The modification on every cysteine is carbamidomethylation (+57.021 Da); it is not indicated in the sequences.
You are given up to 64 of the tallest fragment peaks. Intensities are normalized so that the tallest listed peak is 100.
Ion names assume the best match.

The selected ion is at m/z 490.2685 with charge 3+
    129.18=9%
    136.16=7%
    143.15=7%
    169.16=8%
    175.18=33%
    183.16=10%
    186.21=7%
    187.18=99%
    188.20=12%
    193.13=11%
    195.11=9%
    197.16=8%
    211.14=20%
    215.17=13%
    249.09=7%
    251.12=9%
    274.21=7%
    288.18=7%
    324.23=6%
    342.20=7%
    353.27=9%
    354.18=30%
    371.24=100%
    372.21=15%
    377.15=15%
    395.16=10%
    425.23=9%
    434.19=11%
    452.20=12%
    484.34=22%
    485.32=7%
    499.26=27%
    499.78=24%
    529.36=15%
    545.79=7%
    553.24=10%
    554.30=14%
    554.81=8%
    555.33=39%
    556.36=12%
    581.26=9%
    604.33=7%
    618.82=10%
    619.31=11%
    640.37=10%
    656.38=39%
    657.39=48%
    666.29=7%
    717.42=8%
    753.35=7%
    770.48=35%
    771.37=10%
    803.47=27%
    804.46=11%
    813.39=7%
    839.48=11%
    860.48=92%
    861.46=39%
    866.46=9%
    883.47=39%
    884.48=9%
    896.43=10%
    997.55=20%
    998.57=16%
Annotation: {"175.18": "y1+ +R", "274.21": "y2+ +V", "371.24": "y3+ +P", "186.21": "y3++", "484.34": "y4+ +I", "555.33": "y5+ +A", "656.38": "y6+ +T", "803.47": "y7+ +F", "860.48": "y8+ +G", "997.55": "y9+ +H", "499.26": "y9++", "215.17": "b2+ +TL", "666.29": "b6+", "813.39": "b7+ +F", "353.27": "y3-H2O+", "354.18": "y3-NH3+", "554.30": "y10-H2O++", "618.82": "y11-H2O++", "197.16": "b2-H2O+", "896.43": "b8-H2O+", "187.18": "a2+", "581.26": "a5+", "372.21": "y3+ M+1", "485.32": "y4+ M+1", "556.36": "y5+ M+1", "804.46": "y7+ M+1", "861.46": "y8+ M+1", "998.57": "y9+ M+1"}
Leading candidate: TLEQHGFTAIPVR
Certainty: very high
Modifications: none | Molecular formula: C66H105N19O19 | Calculated mass: 1467.7834 Da | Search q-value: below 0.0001 | Protein match: Glycine amidinotransferase (Tery_3130, Q10ZR4) | Taxon: Trichodesmium erythraeum | Neutral mass: 1467.784 Da

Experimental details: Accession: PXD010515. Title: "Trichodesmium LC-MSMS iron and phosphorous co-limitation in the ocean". Sample: Trichodesmium erythraeum IMS101. Sample details: strain: IMS101. Proteins were proteolysed with trypsin. Spectra were acquired on Orbitrap Fusion. Expect fragment mass errors of up to 0.5 m/z.